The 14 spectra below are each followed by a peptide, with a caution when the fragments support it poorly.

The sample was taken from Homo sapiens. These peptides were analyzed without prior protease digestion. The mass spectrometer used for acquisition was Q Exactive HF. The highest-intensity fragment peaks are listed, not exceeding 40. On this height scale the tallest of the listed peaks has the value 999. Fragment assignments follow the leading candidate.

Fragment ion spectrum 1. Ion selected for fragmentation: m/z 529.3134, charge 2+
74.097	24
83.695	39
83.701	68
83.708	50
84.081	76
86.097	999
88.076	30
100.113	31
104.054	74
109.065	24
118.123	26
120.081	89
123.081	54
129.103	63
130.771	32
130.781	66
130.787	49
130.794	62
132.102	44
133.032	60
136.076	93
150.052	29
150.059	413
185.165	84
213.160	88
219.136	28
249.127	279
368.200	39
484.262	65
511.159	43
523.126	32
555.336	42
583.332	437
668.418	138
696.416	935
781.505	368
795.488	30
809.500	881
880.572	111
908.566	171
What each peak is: 150.059 (y1+), 249.127 (y2+), 484.262 (b4+), 583.332 (b5+), 696.416 (b6+), 809.500 (b7+), 908.566 (b8+), 555.336 (a5+), 668.418 (a6+), 781.505 (a7+), 880.572 (a8+), 185.165 (internal VI-CO), 213.160 (internal VI), 86.097 (L/I immonium), 104.054 (M immonium)
Interpretation: VRNNVIIVM, probability 99%
PTMs: none; Protein match: Condensin-2 complex subunit D3 (NCAPD3, P42695); Position in protein: 957-965; Residues whose order the peaks leave open: V1-N4

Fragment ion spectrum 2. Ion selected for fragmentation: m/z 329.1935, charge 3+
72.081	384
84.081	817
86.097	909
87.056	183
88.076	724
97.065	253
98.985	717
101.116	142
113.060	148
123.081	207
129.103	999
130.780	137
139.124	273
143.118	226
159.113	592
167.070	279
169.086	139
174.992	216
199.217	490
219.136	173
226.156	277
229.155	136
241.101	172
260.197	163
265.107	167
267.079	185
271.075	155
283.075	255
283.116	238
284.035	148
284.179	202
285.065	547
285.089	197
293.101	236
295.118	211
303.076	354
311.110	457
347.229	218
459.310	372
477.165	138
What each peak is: 260.197 (y2+), 347.229 (y3+), 226.156 (b2+), 84.081 (K-NH3 immonium), 86.097 (L/I immonium), 87.056 (N immonium)
Interpretation: KPLDNASKL, probability 90%
PTMs: none; Protein match: Syntaxin-binding protein 3 (STXBP3, O00186); Position in protein: 199-207; Residues whose order the peaks leave open: K1-P2, L3-A6, K8-L9

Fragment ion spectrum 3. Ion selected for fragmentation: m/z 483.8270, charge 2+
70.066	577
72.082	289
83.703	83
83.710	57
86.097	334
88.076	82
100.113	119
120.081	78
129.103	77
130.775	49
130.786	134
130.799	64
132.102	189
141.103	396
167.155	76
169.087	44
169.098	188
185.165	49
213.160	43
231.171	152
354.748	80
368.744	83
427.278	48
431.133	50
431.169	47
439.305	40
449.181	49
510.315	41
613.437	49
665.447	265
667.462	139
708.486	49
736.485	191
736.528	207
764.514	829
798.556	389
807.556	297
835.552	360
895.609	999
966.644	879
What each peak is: 132.102 (y1+), 231.171 (y2+), 613.437 (y5+), 798.556 (y7+), 895.609 (y8+), 169.098 (b2+), 510.315 (b5+), 736.485 (b7+), 368.744 (b7++), 835.552 (b8+), 213.160 (y2-H2O+), 141.103 (a2+), 708.486 (a7+), 807.556 (a8+), 966.644 (precursor+), 665.447 (internal PGKRIL), 70.066 (P immonium), 72.082 (V immonium), 86.097 (L/I immonium)
Interpretation: APGKRILVL, probability 99%
PTMs: none; Protein match: DNA/RNA-binding protein KIN17 (KIN, O60870); Position in protein: 338-346; Residues whose order the peaks leave open: G3-K4

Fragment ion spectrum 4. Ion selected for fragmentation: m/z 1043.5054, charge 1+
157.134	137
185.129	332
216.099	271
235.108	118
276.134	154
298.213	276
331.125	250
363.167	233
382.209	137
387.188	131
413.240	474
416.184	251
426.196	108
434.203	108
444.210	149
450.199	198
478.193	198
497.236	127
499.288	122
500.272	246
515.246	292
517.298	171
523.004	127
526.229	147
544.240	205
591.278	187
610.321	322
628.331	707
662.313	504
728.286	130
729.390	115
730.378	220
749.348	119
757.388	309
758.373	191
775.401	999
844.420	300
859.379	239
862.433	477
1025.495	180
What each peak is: 416.184 (y3+), 544.240 (y4+), 859.379 (y7+), 185.129 (b2+), 298.213 (b3+), 413.240 (b4+), 500.272 (b5+), 628.331 (b6+), 775.401 (b7+), 862.433 (b8+), 526.229 (y4-H2O+), 728.286 (y6-H2O+), 610.321 (b6-H2O+), 757.388 (b7-H2O+), 758.373 (b7-NH3+), 844.420 (b8-H2O+), 157.134 (a2+), 1025.495 (precursor-H2O+), 216.099 (internal SQ), 235.108 (internal FS), 276.134 (internal QF), 331.125 (internal DSQ), 363.167 (internal SQF), 444.210 (internal LDSQ), 450.199 (internal SQFS), 478.193 (internal DSQF)
Interpretation: ALLDSQFSY, probability 99%
PTMs: none; Protein match: Eukaryotic translation initiation factor 3 subunit H (EIF3H, O15372); Position in protein: 132-140; Residues whose order the peaks leave open: A1-L2

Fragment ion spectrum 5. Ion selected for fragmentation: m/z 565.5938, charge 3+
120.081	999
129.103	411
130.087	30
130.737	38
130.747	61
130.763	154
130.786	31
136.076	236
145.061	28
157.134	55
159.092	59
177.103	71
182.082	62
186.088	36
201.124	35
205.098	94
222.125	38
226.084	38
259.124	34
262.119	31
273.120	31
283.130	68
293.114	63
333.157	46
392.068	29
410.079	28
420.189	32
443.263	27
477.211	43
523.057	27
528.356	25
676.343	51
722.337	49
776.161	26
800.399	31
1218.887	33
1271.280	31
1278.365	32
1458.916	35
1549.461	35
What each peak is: 283.130 (y2+), 676.343 (y6+), 205.098 (b2+), 333.157 (b3+), 420.189 (b4+), 477.211 (b5+), 177.103 (a2+), 145.061 (internal SG), 186.088 (internal GQ), 273.120 (internal GQS), 120.081 (F immonium), 136.076 (Y immonium), 159.092 (W immonium)
Interpretation: FGQSGAGNNWAKGHYT, probability 90%
PTMs: none; Residues whose order the peaks leave open: F1-G2, A6-W10, A11-H14, Y15-T16

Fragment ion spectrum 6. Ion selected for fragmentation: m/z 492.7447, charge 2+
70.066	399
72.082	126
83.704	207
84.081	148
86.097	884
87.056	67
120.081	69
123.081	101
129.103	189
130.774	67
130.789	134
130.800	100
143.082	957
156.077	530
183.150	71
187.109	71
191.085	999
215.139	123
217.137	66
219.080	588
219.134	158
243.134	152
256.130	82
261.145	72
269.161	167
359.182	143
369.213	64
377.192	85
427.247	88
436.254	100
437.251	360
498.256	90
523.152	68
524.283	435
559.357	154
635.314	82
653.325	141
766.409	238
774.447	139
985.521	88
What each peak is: 156.077 (y1+), 269.161 (y2+), 437.251 (y4+), 524.283 (y5+), 653.325 (y6+), 766.409 (y7+), 219.080 (b2+), 635.314 (y6-H2O+), 191.085 (a2+), 215.139 (internal LE-CO), 243.134 (internal LE), 256.130 (internal SPA), 369.213 (internal SPAL), 70.066 (P immonium), 86.097 (L/I immonium)
Interpretation: SMLESPALH, probability 99%
PTMs: none; Protein match: Nuclear pore complex protein Nup153 (NUP153, P49790); Position in protein: 139-147; Residues whose order the peaks leave open: S1-M2, P6-A7

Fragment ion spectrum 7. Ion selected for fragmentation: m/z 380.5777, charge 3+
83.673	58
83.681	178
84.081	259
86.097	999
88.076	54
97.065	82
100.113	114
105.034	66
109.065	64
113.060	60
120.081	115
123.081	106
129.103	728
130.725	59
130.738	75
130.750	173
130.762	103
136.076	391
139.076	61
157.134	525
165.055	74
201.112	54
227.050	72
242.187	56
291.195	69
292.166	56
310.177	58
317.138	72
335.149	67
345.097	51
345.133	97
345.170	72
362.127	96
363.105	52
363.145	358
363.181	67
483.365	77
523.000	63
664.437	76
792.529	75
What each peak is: 310.177 (y2+), 242.187 (b2+), 483.365 (b4+), 129.103 (y1-H2O+), 292.166 (y2-H2O+), 84.081 (K-NH3 immonium), 86.097 (L/I immonium), 136.076 (Y immonium)
Interpretation: KLKLYALYK, probability 85%
PTMs: none; Protein match: Enoyl-CoA delta isomerase 2 (ECI2, O75521); Position in protein: 62-70; Residues whose order the peaks leave open: K1-L2, K3-L4, Y5-L7, Y8-K9

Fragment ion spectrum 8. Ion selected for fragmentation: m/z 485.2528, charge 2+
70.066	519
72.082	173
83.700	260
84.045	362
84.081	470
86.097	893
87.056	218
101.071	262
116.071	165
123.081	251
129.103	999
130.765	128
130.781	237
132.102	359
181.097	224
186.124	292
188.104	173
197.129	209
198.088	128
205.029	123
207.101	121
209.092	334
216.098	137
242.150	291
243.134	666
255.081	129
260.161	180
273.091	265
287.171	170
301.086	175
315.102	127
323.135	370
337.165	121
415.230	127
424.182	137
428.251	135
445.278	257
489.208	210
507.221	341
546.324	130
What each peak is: 132.102 (y1+), 260.161 (y2+), 445.278 (y4+), 546.324 (y5+), 209.092 (b2+), 323.135 (b3+), 424.182 (b4+), 242.150 (y2-H2O+), 243.134 (y2-NH3+), 428.251 (y4-NH3+), 507.221 (b5-H2O+), 84.045 (a1+), 181.097 (a2+), 186.124 (internal GK), 188.104 (internal NT-CO), 198.088 (internal NT-H2O), 216.098 (internal NT), 287.171 (internal TGK), 415.230 (internal TGKQ), 70.066 (P immonium), 84.081 (K-NH3 immonium), 86.097 (L/I immonium), 87.056 (N immonium), 101.071 (Q immonium)
Interpretation: [-17.0265]-QPNTTGKQL, probability 99%
PTMs: cyclisation to pyroglutamate on the N-terminus; Residues whose order the peaks leave open: Q1-P2, G6-K7

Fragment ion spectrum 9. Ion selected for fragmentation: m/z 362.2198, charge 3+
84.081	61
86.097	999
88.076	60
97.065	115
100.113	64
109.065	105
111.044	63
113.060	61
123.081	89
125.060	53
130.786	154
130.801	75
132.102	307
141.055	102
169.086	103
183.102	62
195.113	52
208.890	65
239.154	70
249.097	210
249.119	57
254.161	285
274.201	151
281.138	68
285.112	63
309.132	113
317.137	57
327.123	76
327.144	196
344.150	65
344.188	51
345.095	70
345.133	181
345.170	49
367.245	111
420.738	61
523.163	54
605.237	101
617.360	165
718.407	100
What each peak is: 132.102 (y1+), 617.360 (y5+), 718.407 (y6+), 254.161 (b2+), 367.245 (b3+), 420.738 (b7++), 86.097 (L/I immonium)
Interpretation: RPITERSLL, probability 99%
PTMs: none; Protein match: Fasciculation and elongation protein zeta-2 (FEZ2, Q9UHY8); Position in protein: 77-85; Residues whose order the peaks leave open: R1-P2, E5-S7

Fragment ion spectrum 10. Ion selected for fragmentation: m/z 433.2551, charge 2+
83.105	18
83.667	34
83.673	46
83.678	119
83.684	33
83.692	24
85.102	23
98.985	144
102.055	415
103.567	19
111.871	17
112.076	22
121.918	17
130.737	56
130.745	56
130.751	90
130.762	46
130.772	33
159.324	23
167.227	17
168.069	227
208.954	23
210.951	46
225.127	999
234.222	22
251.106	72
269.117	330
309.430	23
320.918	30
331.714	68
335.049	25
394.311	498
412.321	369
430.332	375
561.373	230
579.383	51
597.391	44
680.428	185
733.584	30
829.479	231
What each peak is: 269.117 (y2+), 597.391 (b6+), 251.106 (y2-H2O+), 579.383 (b6-H2O+)
Interpretation: TVGILLSY, probability 55%

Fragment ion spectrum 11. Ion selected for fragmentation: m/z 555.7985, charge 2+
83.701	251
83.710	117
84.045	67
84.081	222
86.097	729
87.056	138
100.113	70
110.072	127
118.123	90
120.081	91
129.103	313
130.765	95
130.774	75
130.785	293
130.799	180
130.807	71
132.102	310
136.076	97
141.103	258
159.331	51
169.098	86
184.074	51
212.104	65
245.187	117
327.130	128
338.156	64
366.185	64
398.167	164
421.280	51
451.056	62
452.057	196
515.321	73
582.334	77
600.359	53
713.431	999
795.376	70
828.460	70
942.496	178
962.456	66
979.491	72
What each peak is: 132.102 (y1+), 245.187 (y2+), 713.431 (y7+), 828.460 (y8+), 942.496 (y9+), 169.098 (b2+), 398.167 (b4+), 979.491 (b10+), 962.456 (b10-NH3+), 141.103 (a2+), 212.104 (internal PN), 327.130 (internal PND), 582.334 (internal PRGGTL), 86.097 (L/I immonium), 87.056 (N immonium)
Interpretation: APNDPRGGTLL, probability 99%
PTMs: none; Residues whose order the peaks leave open: A1-P2, P5-T9

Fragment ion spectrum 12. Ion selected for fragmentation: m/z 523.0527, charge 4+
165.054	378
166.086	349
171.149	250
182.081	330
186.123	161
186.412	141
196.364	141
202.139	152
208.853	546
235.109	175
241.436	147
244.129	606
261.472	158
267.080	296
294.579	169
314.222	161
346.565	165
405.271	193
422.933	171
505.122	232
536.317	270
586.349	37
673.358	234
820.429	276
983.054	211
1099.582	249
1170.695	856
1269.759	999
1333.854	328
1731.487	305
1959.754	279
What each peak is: 244.129 (y2+), 536.317 (y9++), 1170.695 (y10+), 1269.759 (y11+), 186.123 (b2+), 314.222 (b3+), 673.358 (b8+), 820.429 (b9+)
Interpretation: KGKGASGSFVVVQKSRKTPQ, probability 90%
PTMs: none; Protein match: Heterochromatin protein 1-binding protein 3 (HP1BP3, Q5SSJ5); Position in protein: 220-239; Residues whose order the peaks leave open: K1-G2, G4-S8, V12-T18, P19-Q20

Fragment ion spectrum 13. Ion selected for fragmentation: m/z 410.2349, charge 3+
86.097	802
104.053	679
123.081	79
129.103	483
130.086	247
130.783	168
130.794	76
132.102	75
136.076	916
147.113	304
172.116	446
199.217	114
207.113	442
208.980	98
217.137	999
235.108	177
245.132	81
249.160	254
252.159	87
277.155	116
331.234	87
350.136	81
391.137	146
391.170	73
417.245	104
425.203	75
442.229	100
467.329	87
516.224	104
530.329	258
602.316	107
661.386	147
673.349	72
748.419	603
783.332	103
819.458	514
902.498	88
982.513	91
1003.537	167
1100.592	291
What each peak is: 132.102 (y1+), 417.245 (y3+), 530.329 (y4+), 902.498 (y7+), 1003.537 (y8+), 1100.592 (y9+), 442.229 (b4+), 425.203 (b4-NH3+), 86.097 (L/I immonium)
Interpretation: KPTDEKLREL, probability 99%
PTMs: none; Protein match: Structural maintenance of chromosomes protein 1A (SMC1A, Q14683); Position in protein: 579-588; Residues whose order the peaks leave open: E5-K6, R8-E9

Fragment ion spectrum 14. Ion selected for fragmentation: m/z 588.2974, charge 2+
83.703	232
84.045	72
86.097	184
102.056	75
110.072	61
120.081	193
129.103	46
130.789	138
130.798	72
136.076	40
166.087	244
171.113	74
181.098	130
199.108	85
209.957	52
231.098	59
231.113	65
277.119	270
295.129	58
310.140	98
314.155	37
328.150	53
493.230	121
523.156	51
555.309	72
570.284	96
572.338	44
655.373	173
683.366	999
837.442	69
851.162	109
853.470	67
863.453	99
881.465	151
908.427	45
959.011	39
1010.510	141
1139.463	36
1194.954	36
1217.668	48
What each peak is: 166.087 (y1+), 295.129 (y2+), 493.230 (y4+), 555.309 (b5+), 683.366 (b6+), 881.465 (b8+), 1010.510 (b9+), 277.119 (y2-H2O+), 863.453 (b8-H2O+), 655.373 (a6+), 853.470 (a8+), 171.113 (internal PT-CO), 181.098 (internal PT-H2O), 199.108 (internal PT), 231.098 (internal TE), 310.140 (internal PTE-H2O), 328.150 (internal PTE), 570.284 (internal PRGMQ), 84.045 (E-H2O immonium), 86.097 (L/I immonium), 102.056 (E immonium), 120.081 (F immonium)
Interpretation: LPRGMQPTEF, probability 90%
PTMs: none; Protein match: Proteasome subunit beta type-8 (PSMB8, P28062); Position in protein: 44-53; Residues whose order the peaks leave open: L1-M5, P7-T8